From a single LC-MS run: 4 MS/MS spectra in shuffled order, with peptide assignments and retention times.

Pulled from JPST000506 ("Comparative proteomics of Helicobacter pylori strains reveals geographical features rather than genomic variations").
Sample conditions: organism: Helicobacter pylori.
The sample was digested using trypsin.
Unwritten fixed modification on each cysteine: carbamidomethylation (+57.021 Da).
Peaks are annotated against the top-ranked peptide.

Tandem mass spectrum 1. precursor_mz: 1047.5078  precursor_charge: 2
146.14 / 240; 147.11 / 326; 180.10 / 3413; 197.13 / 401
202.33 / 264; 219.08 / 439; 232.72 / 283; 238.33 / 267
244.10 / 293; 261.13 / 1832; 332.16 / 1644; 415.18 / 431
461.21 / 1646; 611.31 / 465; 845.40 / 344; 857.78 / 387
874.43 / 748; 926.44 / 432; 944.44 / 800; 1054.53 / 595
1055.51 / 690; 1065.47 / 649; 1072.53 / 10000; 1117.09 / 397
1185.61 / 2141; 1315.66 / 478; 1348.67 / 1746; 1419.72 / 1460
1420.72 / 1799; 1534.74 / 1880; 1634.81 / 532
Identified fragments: y_1 +K (147.11) | y_7 (874.43) | y_9 +PT (1072.53) | y_10 +I (1185.61) | y_11 +Y (1348.67) | y_12 +A (1419.72) | y_13 +D (1534.74) | b_2 +LM[Oxidation] (261.13) | b_3 +A (332.16) | b_4 +E (461.21) | y_9-NH3 (1055.51) | b_2-CH4SO (197.13) | b_8-CH4SO (845.40) | M[Oxidation]A internal (219.08) | AEVD internal (415.18) | y_12 13C (1420.72)
Matches:
1) LM[Oxidation]AEVDAYIPTPERDTEK, 99%
tR = 51.1 min

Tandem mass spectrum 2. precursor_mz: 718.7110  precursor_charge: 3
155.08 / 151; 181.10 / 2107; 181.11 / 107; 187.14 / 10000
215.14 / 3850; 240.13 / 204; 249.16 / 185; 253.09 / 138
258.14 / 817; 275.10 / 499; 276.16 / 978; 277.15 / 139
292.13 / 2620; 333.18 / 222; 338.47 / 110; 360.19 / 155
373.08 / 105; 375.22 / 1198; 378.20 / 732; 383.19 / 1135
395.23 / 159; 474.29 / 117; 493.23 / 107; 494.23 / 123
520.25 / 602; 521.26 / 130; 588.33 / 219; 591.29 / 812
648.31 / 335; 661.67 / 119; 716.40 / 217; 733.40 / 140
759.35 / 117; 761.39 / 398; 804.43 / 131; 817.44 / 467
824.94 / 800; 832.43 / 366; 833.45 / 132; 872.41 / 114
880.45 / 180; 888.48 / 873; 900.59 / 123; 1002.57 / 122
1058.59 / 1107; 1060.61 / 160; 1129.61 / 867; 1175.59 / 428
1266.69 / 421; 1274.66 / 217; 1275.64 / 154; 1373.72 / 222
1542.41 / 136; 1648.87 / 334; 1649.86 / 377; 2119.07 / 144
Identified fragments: y_2 +EK (276.16) | y_3 +V (375.22) | y_4 +V (474.29) | y_5 +N (588.33) | y_6 +Q (716.40) | y_7 +T (817.44) | y_8 +A (888.48) | y_10 +GI (1058.59) | y_11 +A (1129.61) | y_12 +H (1266.69) | y_16 (1648.87) | y_16 2+ (824.94) | b_2 +TL (215.14) | b_3 +Y (378.20) | y_2-H2O (258.14) | y_17-NH3 2+ (880.45) | b_3-H2O (360.19) | a_2 (187.14) | PG internal (155.08) | LY-CO internal (249.16) | DH internal (253.09) | LY internal (277.15) | YQ internal (292.13) | PGLD internal (383.19) | PGLDH internal (520.25) | PGLDHA internal (591.29)
Matches:
1) TLYQPGLDHAGIATQNVVEK, 99%
tR = 31.2 min

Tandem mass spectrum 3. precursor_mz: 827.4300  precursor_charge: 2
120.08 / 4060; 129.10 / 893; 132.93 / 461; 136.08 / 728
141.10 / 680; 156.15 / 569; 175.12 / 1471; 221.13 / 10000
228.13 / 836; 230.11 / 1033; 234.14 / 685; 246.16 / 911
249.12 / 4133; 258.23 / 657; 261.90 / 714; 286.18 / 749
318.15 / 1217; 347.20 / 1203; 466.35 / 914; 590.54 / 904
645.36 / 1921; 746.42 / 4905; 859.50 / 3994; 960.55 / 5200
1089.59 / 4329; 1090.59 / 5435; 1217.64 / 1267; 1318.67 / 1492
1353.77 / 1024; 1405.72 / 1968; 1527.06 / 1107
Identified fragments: y_1 +R (175.12) | y_2 +A (246.16) | y_3 +T (347.20) | y_6 +NAL (645.36) | y_7 +T (746.42) | y_8 +L (859.50) | y_9 +T (960.55) | y_10 +E (1089.59) | y_11 +Q (1217.64) | y_13 +ST (1405.72) | b_2 +TF (249.12) | b_3-H2O (318.15) | a_2 (221.13) | TQ internal (230.11) | ALT internal (286.18) | Imm-F (120.08) | y_10 13C (1090.59)
Matches:
1) TFSTQETLTNALTAR, 99%
tR = 91.4 min

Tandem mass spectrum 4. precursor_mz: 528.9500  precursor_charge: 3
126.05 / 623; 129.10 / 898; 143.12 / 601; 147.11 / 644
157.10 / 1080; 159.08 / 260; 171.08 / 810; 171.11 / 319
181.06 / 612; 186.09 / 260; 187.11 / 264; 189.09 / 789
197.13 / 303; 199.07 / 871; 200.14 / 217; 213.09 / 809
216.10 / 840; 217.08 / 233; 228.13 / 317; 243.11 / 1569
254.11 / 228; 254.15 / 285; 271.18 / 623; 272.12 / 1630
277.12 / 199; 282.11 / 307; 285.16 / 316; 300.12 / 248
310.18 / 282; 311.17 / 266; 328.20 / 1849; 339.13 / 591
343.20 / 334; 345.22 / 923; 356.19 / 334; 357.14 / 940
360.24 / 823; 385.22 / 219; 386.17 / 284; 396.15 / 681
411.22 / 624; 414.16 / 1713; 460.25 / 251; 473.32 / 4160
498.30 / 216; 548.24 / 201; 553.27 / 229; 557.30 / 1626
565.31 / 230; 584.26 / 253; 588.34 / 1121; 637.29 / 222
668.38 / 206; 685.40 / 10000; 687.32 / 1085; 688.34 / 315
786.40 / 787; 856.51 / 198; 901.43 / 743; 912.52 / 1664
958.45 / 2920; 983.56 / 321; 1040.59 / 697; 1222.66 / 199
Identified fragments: y_1 +K (147.11) | y_3 +GR (360.24) | y_4 +I (473.32) | y_5 +D (588.34) | y_6 +P (685.40) | y_6 2+ (343.20) | y_9 +GGI (912.52) | y_10 +A (983.56) | y_11 +G (1040.59) | b_2 +ES (217.08) | y_1-H2O (129.10) | y_6-NH3 (668.38) | b_2-H2O (199.07) | b_3-H2O (300.12) | b_4-H2O (357.14) | b_5-H2O (414.16) | b_7-H2O (584.26) | a_2 (189.09) | GL-CO internal (143.12) | TG internal (159.08) | GL internal (171.11) | GAG internal (186.09) | PD internal (213.09) | TGG internal (216.10) | GGL internal (228.13) | GAGG internal (243.11) | GGLG internal (285.16)
Matches:
1) ESTGGLGAGGIPDIGRK, 99%
tR = 7.7 min